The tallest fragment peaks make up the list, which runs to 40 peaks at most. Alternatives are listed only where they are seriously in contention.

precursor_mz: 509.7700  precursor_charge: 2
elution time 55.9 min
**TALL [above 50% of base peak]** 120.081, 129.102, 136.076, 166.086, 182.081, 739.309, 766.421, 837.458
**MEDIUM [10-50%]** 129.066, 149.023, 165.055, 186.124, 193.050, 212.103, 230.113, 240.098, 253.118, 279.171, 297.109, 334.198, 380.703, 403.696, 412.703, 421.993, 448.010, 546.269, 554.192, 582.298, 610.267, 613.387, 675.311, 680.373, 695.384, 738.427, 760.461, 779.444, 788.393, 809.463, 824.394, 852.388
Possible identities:
#1 (-17.03)-QQVSRIAAY [0.99]
Molecular formula: C45H71N13O14 | Mass error: +1.1 ppm | Share of listed intensity explained: 43% | Bonds covered: 6 of 8 | Taxon: Homo sapiens | Measured neutral mass: 1017.525 Da
Fragment matches: [(182.081, "y1"), (253.118, "y2"), (680.373, "y6"), (779.444, "y7"), (240.098, "b2"), (582.298, "b5"), (695.384, "b6"), (766.421, "b7"), (837.458, "b8"), (212.103, "a2"), (738.427, "a7"), (809.463, "a8"), (136.076, "Imm-Y")]

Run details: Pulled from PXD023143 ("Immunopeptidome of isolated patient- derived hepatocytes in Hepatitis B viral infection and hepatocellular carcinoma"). Taxon: Homo sapiens. Sample details: extract: HLA-I bound peptides (immunoprecipitation). The peptides went into the measurement without being digested by a protease. Acquired on Orbitrap Fusion Lumos with HCD.